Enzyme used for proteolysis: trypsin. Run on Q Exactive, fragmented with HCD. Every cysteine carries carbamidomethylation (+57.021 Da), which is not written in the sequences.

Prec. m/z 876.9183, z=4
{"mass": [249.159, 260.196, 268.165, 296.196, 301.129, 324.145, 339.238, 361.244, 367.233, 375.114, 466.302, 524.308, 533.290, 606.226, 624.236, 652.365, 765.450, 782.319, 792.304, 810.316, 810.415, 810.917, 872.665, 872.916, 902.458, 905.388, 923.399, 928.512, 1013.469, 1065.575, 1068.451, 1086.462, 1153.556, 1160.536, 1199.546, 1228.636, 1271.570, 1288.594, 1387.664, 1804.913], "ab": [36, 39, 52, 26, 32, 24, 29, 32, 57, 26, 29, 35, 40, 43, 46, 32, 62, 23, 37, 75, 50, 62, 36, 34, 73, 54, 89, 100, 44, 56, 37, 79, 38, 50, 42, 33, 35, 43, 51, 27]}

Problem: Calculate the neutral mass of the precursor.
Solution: From (m/z − 1.00728) × 4 we get 3503.644 Da.

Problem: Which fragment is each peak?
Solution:
ion	m/z
y2	260.196
int. YH	301.129
int. HW	324.145
y3	361.244
int. GSDD	375.114
y4	524.308
y8++	533.290
b5-H2O	606.226
b5	624.236
y5	652.365
y6	765.450
a6	782.319
b6-H2O	792.304
b6	810.316
y12++	810.415
y12++ iso1	810.917
precursor-NH3++++	872.665
precursor-NH3++++ iso1	872.916
y14++	902.458
b7-H2O	905.388
b7	923.399
y7	928.512
y8	1065.575
b8-H2O	1068.451
b8	1086.462
y19++	1153.556
b9	1199.546
y9	1228.636

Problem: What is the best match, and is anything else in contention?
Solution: ENNEHWIYIGSDDKPSPFFYHYIQYTLK
Match probability: 99%

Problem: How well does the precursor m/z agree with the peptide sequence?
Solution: The m/z calculates to 876.9188, so the error is -0.6 ppm.

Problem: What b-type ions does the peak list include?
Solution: b5, b6, b7, b8 and b9.

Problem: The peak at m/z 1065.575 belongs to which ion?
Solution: m/z: 1065.575 | Ion: y8 | Description: the last 8 residues (HYIQYTLK), charge 1+